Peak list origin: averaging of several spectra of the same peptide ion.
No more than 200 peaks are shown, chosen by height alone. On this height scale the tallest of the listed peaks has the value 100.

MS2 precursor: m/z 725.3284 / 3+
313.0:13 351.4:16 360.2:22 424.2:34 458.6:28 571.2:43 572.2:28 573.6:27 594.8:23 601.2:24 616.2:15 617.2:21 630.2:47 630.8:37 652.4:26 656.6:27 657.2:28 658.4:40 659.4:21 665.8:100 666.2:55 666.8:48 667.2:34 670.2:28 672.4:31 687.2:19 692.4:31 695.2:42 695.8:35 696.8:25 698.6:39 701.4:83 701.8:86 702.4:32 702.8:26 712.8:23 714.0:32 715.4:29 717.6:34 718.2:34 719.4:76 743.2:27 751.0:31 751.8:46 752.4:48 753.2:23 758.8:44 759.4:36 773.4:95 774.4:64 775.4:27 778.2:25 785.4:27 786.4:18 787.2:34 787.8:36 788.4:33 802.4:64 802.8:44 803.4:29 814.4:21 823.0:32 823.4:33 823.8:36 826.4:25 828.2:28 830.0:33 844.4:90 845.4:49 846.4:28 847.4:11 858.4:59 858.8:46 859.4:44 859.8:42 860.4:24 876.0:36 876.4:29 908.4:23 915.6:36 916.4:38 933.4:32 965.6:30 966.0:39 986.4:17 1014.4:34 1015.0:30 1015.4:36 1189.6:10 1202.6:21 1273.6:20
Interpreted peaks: b3 (360.2); y3 (424.2); y4 (571.2); b11++ (594.8); b6 (601.2); b12++ (630.2); y5 (658.4); y5 13C (659.4); b13++ (665.8); b7 (672.4); y12++ (695.2); b14++ (701.8); p-H2O+++ (719.4); y13++ (751.8); b15++ (758.8); y6 (773.4); b8 (785.4); b8 13C (786.4); y14++ (787.8); b16++ (802.4); y15++ (823.0); y7-H2O (826.4); y7 (844.4); y7 13C (845.4); y16++ (858.4); b17++ (876.0); y17++ (908.4); y8 (915.6); b18++ (933.4); y18++ (965.6); y9 (986.4); b19++ (1014.4)
Peptide matches:
1. DEDVAAALKDC[Carbamidomethyl]AAADSFNYK (prob. 0.99)
Theoretical neutral mass: 2172.9634 Da
Protein: Parvalbumin-2 (pvalb2, Q9I8V0)
Location: 9-28
Protein's organism: Danio rerio
Order not fixed by the main ion series: D1-E2, K9-C11

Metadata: Sample from Danio rerio. Precursors were fragmented using CID. The fragment scans are low resolution (about ±0.5 m/z).